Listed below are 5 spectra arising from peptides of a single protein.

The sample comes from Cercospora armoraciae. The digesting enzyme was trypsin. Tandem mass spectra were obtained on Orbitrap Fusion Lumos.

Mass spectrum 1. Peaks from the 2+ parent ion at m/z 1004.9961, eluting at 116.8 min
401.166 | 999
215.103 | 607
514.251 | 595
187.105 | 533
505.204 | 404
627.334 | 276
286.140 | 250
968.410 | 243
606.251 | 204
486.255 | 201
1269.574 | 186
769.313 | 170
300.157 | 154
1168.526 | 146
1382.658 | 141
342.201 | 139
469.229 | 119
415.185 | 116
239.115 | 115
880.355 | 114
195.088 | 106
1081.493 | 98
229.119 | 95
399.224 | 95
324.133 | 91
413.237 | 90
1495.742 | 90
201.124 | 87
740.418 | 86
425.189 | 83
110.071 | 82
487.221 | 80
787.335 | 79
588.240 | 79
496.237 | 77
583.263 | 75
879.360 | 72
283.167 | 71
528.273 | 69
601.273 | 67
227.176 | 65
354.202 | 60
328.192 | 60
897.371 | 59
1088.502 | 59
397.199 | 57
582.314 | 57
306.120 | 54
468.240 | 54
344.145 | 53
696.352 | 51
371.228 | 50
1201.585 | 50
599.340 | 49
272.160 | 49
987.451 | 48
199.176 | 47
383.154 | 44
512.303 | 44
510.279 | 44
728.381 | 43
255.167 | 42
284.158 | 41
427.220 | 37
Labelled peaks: 110.071 -> Imm-H; 187.105 -> a2; 195.088 -> int. HG; 201.124 -> int. SI; 215.103 -> b2; 227.176 -> int. II; 229.119 -> int. DI; 239.115 -> int. TH; 272.160 -> int. SIA; 286.140 -> b3; 300.157 -> int. ADI; 342.201 -> int. DII; 383.154 -> b4-H2O; 399.224 -> int. VADI; 401.166 -> b4; 413.237 -> int. ADII; 486.255 -> a5; 496.237 -> b5-H2O; 505.204 -> y4; 514.251 -> b5; 588.240 -> y5-H2O; 599.340 -> a6; 606.251 -> y5; 627.334 -> b6; 740.418 -> b7; 769.313 -> y6; 879.360 -> y7-H2O; 897.371 -> y7; 968.410 -> y8; 1081.493 -> y9; 1168.526 -> y10; 1269.574 -> y11; 1382.658 -> y12; 1495.742 -> y13
First choice: DVADIILTSIAQYTHGEY [confident, 99%]

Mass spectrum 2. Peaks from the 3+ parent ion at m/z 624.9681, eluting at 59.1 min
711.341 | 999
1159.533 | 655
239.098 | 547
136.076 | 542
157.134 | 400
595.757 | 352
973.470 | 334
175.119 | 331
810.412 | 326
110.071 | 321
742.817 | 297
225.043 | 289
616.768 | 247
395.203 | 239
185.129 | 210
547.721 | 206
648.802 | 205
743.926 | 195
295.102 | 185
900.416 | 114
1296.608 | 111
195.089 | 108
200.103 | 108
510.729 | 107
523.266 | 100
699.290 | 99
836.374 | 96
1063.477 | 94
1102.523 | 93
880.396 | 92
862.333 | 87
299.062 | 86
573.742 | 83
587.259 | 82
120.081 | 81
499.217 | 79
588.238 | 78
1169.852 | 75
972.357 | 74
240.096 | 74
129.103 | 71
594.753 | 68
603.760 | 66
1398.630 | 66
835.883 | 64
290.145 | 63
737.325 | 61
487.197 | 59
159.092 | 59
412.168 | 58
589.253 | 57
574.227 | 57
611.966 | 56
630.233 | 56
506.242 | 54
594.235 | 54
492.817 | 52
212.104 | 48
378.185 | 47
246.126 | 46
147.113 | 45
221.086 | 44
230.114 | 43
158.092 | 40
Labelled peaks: 110.071 -> Imm-H; 136.076 -> Imm-Y; 157.134 -> a2; 158.092 -> y1-NH3; 175.119 -> y1; 185.129 -> b2; 195.089 -> int. HG; 200.103 -> int. AQ; 212.104 -> int. TQ-H2O; 230.114 -> int. TQ; 378.185 -> y3-NH3; 395.203 -> y3; 506.242 -> y4-NH3; 523.266 -> y4; 648.802 -> y11++; 711.341 -> y6; 810.412 -> y7; 835.883 -> y14-H2O++; 836.374 -> y14-NH3++; 880.396 -> y15++; 900.416 -> b8; 973.470 -> y8; 1063.477 -> b9; 1102.523 -> y9; 1159.533 -> y10; 1296.608 -> y11
First choice: IAQYTHGEYVSTQGYR [confident, 99%]

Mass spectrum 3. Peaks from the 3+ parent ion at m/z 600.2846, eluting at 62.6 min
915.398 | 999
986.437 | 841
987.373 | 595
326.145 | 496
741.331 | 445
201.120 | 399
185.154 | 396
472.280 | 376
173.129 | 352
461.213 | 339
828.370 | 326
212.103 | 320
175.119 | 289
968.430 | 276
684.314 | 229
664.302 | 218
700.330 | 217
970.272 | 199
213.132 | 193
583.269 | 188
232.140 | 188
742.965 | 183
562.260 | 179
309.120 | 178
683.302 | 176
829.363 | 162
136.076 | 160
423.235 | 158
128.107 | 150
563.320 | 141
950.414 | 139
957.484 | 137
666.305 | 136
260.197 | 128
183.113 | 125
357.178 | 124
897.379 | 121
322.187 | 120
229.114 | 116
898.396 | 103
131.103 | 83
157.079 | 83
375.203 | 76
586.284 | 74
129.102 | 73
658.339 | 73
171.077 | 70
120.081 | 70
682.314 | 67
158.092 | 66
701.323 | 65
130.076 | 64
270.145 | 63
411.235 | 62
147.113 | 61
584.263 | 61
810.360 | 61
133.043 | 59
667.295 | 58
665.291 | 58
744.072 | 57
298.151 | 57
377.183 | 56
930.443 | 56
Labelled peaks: 120.081 -> Imm-F; 133.043 -> Imm-C(cam); 158.092 -> y1-NH3; 173.129 -> a2; 175.119 -> y1; 183.113 -> b2-H2O; 201.120 -> b2; 212.103 -> int. PN; 270.145 -> b3-H2O; 322.187 -> y2; 326.145 -> int. PNN; 357.178 -> b4-H2O; 423.235 -> y3; 583.269 -> y4; 586.284 -> b6; 664.302 -> y12++; 666.305 -> y5-H2O; 667.295 -> y5-NH3; 682.314 -> b7-H2O; 683.302 -> b7-NH3; 684.314 -> y5; 700.330 -> b7; 741.331 -> y6; 810.360 -> y7-H2O; 828.370 -> y7; 897.379 -> y8-H2O; 915.398 -> y8; 968.430 -> y9-H2O; 986.437 -> y9
First choice: VTSSPNNIASSGTC(+57.02)TFR [confident, 99%]

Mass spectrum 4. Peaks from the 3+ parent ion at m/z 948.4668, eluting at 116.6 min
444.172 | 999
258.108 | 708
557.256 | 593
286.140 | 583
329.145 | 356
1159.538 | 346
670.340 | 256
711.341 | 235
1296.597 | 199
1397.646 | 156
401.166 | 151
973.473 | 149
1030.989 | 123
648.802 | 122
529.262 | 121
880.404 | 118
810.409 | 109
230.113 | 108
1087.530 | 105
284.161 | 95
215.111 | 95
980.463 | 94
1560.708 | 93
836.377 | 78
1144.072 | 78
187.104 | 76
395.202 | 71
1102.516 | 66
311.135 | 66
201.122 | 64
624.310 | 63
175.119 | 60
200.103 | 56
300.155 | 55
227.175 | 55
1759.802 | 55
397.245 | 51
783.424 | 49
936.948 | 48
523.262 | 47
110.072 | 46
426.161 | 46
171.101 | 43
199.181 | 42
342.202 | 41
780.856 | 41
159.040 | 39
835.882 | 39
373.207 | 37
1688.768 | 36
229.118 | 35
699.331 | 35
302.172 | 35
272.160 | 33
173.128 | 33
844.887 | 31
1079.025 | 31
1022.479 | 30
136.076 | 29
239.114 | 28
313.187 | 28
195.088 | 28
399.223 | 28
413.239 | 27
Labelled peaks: 110.072 -> Imm-H; 136.076 -> Imm-Y; 159.040 -> b1; 173.128 -> int. SI-CO; 175.119 -> y1; 195.088 -> int. HG; 199.181 -> int. II-CO; 200.103 -> int. AQ; 201.122 -> int. SI; 227.175 -> int. II; 229.118 -> int. DI; 230.113 -> a2; 239.114 -> int. TH; 258.108 -> b2; 272.160 -> int. SIA; 284.161 -> int. LTS-H2O; 286.140 -> int. VAD; 300.155 -> int. ADI; 302.172 -> int. LTS; 311.135 -> b3-H2O; 313.187 -> int. IAQ; 329.145 -> b3; 342.202 -> int. DII; 373.207 -> int. TSIA; 395.202 -> y3; 399.223 -> int. VADI; 413.239 -> int. ADII; 426.161 -> b4-H2O; 444.172 -> b4; 523.262 -> y4; 529.262 -> a5; 557.256 -> b5; 624.310 -> y5; 648.802 -> y11++; 670.340 -> b6; 699.331 -> y12++; 711.341 -> y6; 780.856 -> y13++; 783.424 -> b7; 810.409 -> y7; 835.882 -> y14-H2O++; 836.377 -> y14-NH3++; 844.887 -> y14++; 880.404 -> y15++; 936.948 -> y16++; 973.473 -> y8; 980.463 -> y17++; 1022.479 -> y18-NH3++; 1030.989 -> y18++; 1079.025 -> y19-NH3++; 1087.530 -> y19++; 1102.516 -> y9; 1144.072 -> y20++; 1159.538 -> y10; 1296.597 -> y11; 1397.646 -> y12; 1560.708 -> y13; 1688.768 -> y14; 1759.802 -> y15
First choice: (+43.01)-DVADIILTSIAQYTHGEYVSTQGYR [probable, 90%]

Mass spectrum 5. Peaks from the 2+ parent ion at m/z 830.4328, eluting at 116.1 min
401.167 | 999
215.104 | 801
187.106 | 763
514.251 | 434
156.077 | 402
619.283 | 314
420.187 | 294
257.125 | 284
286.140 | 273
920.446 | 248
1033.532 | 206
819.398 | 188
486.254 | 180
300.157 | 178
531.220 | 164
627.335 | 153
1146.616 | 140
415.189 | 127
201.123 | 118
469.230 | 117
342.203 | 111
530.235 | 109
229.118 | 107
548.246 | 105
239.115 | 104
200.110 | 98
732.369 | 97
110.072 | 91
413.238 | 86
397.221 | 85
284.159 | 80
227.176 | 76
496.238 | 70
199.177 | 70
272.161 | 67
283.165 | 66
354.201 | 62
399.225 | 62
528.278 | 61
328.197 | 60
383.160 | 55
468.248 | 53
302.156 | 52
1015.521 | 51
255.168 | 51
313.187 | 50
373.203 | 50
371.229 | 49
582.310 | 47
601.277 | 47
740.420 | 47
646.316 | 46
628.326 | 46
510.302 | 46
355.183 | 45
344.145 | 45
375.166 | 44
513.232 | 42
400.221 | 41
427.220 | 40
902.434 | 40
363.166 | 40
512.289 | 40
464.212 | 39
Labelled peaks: 110.072 -> Imm-H; 156.077 -> y1; 187.106 -> a2; 201.123 -> int. SI; 215.104 -> b2; 227.176 -> int. II; 229.118 -> int. DI; 239.115 -> y2-H2O; 257.125 -> y2; 272.161 -> int. SIA; 286.140 -> b3; 300.157 -> int. ADI; 313.187 -> int. IAQ; 342.203 -> int. DII; 363.166 -> int. AQY; 383.160 -> b4-H2O; 399.225 -> int. VADI; 400.221 -> int. SIAQ; 401.167 -> b4; 413.238 -> int. ADII; 420.187 -> y3; 464.212 -> int. AQYT; 486.254 -> a5; 496.238 -> b5-H2O; 514.251 -> b5; 530.235 -> y4-H2O; 531.220 -> y4-NH3; 548.246 -> y4; 601.277 -> y5-H2O; 619.283 -> y5; 627.335 -> b6; 732.369 -> y6; 740.420 -> b7; 819.398 -> y7; 902.434 -> y8-H2O; 920.446 -> y8; 1015.521 -> y9-H2O; 1033.532 -> y9; 1146.616 -> y10
First choice: DVADIILTSIAQYTH [confident, 99%]

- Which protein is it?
  Ecp2 effector protein-like domain-containing protein (CKM354_001213000, A0A9P3CZG7, Cercospora kikuchii).

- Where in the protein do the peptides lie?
  VTSSPNNIASSGTCTFR (79-95), DVADIILTSIAQYTH (112-126), DVADIILTSIAQYTHGEY (112-129), DVADIILTSIAQYTHGEYVSTQGYR (112-136), IAQYTHGEYVSTQGYR (121-136).

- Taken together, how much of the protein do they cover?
  They account for 42 of the protein's 169 residues (25%).